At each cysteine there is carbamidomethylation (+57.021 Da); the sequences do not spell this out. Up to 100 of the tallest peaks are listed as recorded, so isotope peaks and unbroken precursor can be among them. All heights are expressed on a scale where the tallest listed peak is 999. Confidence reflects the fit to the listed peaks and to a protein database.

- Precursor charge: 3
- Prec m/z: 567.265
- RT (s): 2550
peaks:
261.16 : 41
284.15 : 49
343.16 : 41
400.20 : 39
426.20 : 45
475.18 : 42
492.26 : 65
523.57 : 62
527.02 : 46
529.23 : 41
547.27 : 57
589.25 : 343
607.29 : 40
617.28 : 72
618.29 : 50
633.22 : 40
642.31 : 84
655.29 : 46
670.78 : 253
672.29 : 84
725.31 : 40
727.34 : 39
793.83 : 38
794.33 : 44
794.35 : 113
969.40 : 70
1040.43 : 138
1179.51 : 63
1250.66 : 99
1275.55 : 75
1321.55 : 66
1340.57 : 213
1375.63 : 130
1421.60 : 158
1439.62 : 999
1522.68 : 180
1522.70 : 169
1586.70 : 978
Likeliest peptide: LFVYHAM[+15.9949]SEDQTSR
Chance of being right: 0.90
PTMs: oxidation on M7
Molecular formula: C73H110N20O25S
Share of listed intensity explained: 69%
Bonds covered: 6 of 13
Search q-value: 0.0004
Precursor neutral mass: 1698.773 Da
Order not fixed by the main ion series: M7-R14
Marked peaks:
* 969.40 = y8+
* 1040.43 = y9+
* 589.25 = y10++
* 1340.57 = y11+
* 670.78 = y11++
* 1439.62 = y12+
* 1586.70 = y13+
* 261.16 = b2+
* 1375.63 = y12-CH4SO+
* 1522.70 = y13-CH4SO+
* 1421.60 = b12-NH3+
* 547.27 = int(FVYH)

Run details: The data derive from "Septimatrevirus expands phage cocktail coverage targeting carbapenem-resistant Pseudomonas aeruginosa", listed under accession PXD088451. Cleaved with trypsin. Acquired on timsTOF HT.